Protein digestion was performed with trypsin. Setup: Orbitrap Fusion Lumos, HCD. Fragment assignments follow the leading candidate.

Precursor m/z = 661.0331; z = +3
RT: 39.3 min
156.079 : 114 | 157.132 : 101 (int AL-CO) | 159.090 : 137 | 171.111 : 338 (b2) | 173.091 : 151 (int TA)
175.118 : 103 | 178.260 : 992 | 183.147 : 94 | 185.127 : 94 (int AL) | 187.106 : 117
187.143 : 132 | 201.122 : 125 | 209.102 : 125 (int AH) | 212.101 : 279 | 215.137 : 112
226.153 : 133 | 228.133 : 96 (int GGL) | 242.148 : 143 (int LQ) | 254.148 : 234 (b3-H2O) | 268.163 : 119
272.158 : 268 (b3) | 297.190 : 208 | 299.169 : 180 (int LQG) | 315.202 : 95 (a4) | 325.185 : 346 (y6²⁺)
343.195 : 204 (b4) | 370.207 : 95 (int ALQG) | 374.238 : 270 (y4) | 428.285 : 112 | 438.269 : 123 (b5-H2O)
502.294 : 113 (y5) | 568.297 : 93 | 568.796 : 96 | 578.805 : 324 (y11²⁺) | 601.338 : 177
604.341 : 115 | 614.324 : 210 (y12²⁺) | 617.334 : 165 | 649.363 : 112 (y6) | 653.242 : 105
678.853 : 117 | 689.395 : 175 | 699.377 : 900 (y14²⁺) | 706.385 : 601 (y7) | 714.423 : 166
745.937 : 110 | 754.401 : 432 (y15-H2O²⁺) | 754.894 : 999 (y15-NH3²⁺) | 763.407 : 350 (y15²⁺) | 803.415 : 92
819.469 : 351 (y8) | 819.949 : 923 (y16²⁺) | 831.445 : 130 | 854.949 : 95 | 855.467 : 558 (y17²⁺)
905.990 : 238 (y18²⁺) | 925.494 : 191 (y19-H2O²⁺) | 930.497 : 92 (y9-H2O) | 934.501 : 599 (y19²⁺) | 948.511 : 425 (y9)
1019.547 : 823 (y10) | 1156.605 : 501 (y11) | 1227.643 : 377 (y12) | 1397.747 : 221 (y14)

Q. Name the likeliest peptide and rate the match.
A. LGTALQGLAHAEIGFQGGLK, probability 99%